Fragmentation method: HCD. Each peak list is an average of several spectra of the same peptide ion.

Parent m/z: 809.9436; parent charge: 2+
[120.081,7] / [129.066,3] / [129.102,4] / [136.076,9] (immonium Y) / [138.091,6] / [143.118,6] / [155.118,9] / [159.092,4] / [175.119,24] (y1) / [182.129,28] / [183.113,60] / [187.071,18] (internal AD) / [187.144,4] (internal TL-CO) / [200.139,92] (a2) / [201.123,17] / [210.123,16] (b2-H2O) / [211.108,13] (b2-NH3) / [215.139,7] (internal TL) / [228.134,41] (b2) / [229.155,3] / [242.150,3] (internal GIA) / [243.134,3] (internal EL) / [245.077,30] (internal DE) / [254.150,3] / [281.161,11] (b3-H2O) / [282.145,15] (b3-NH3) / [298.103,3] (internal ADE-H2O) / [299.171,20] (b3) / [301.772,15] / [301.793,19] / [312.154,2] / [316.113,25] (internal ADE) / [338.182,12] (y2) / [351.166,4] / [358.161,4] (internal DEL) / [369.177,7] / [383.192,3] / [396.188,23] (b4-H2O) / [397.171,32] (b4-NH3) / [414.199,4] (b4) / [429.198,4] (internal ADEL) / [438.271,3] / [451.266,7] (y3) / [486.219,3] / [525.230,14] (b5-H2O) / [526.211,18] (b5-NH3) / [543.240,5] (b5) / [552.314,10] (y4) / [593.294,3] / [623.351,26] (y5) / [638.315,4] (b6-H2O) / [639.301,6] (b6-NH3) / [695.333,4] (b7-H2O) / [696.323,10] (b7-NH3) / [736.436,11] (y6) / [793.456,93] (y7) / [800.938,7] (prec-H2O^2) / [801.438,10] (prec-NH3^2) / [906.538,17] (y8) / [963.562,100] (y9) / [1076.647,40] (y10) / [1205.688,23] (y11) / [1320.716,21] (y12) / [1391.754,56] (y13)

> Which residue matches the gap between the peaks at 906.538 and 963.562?
The gap amounts to 57.024; the matching residue is glycine (G) at residue mass 57.021.

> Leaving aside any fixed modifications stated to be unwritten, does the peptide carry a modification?
No, there is none to report.

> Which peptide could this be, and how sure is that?
* QVADELGIGIATLYR, very strong, 99%

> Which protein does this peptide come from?
Putative uric acid sigma-54-dependent transcriptional regulator UacR (uacR, Q46802), residues 568 to 582.

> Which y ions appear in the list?
y1, y2, y3, y4, y5, y6, y7, y8, y9, y10, y11, y12 and y13.